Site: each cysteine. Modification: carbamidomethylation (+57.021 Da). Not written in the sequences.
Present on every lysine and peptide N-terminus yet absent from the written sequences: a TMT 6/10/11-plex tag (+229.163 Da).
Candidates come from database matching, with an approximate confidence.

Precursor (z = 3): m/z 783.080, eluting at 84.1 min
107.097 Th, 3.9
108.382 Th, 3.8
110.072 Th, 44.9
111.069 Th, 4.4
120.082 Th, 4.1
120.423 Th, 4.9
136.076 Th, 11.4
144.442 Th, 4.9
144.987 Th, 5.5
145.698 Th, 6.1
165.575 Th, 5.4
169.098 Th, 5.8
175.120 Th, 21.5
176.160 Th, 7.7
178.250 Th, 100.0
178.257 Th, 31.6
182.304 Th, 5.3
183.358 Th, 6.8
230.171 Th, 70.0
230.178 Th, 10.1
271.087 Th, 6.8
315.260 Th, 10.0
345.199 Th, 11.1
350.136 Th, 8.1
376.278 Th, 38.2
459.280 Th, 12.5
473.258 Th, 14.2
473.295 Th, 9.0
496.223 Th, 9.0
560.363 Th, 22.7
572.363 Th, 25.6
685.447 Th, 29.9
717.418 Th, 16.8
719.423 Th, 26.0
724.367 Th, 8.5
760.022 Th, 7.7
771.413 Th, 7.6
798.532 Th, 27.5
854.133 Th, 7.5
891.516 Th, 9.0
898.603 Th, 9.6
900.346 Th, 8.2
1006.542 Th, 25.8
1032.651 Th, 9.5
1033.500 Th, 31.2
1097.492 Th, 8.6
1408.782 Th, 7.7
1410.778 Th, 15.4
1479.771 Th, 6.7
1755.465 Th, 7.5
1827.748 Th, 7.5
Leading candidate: QTIILVTHDPEM[+15.9949]TVYADR
Conf.: 90%
Competing matches: none
Monoisotopic mass: 2346.2092 Da; Intensity explained: 37%; Bond coverage: 7 of 17; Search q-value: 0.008; Protein match: ABC transporter related (Dhaf_0492, B8FU10); Species: Desulfitobacterium hafniense; Stretches of unproven order: Q1-T2, V6-D9, P10-M12, T13-D17
Marked peaks: 110.072 (immonium H) | 136.076 (immonium Y) | 175.120 (y1) | 230.171 (cleaved tag) | 350.136 (internal YAD) | 459.280 (b2) | 572.363 (b3) | 685.447 (b4) | 724.367 (y6) | 798.532 (b5) | 1033.500 (y9-CH4SO) | 1097.492 (y9)

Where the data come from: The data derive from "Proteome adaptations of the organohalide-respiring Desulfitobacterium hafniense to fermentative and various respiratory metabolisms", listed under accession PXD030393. The sample analysed here came from Desulfitobacterium hafniense DCB-2. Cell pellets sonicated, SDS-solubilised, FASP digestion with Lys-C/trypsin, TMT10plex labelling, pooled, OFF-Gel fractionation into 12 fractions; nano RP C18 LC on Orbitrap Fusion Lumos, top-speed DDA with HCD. The sample: strain: DCB-2; material: cells; extract: OFF-Gel peptide fraction; fraction: 02. Digestion was done with trypsin. Measured on Orbitrap Fusion Lumos (HCD).